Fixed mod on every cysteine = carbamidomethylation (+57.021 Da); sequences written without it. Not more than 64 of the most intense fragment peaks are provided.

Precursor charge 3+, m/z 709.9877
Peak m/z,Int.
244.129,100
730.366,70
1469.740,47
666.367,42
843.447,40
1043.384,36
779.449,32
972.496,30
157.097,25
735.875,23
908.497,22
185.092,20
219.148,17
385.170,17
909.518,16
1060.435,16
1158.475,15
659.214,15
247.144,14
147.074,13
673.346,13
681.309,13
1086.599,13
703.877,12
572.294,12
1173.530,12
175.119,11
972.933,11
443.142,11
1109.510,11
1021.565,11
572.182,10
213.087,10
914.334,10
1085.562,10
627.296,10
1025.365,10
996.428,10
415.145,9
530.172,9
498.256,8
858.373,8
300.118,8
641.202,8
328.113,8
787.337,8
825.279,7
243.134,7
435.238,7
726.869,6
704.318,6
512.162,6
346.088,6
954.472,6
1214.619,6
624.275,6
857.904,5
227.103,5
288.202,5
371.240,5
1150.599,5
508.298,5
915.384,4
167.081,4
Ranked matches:
1) SPDDDEPSAEIELGTHM(ox)IR (confident, 99%)
Mods: oxidation on M17
Mass error: -0.6 ppm
Matched intensity: 63%
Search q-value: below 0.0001
Source protein: LSM2-LSM8 complex subunit LSM8 (LSM8, A0A8S9A3M6)
Taxon: Sordaria macrospora
Neutral mass: 2126.941 Da
Peak identities: 175.119 = y1; 288.202 = y2; 435.238 = y3; 572.294 = y4; 673.346 = y5; 730.366 = y6; 843.447 = y7; 972.496 = y8; 1214.619 = y10; 1469.740 = y13; 185.092 = b2; 300.118 = b3; 415.145 = b4; 530.172 = b5; 659.214 = b6; 914.334 = b9; 1043.384 = b10; 371.240 = y3-CH4SO; 508.298 = y4-CH4SO; 666.367 = y6-CH4SO; 779.449 = y7-CH4SO; 908.497 = y8-CH4SO; 954.472 = y8-H2O; 167.081 = b2-H2O; 512.162 = b5-H2O; 641.202 = b6-H2O; 825.279 = b8-H2O; 1025.365 = b10-H2O; 157.097 = a2; 704.318 = prec-NH3 3+; 213.087 = int PD; 227.103 = int EP; 243.134 = int EI; 328.113 = int PDD; 346.088 = int DDD; 385.170 = int EPSA; 443.142 = int PDDD; 498.256 = int PSAEI; 572.182 = int PDDDE; 627.296 = int PSAEIE
Probable second peptide in the scan: FVLSDAYTNM(ox)SR (2+, m/z 710.33): 247.144 = b2; 624.275 = y5; 787.337 = y6; 858.373 = y7; 1060.435 = y9

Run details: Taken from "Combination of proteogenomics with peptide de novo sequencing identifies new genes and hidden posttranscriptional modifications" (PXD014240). Derived from Sordaria macrospora. Proteolysis: trypsin.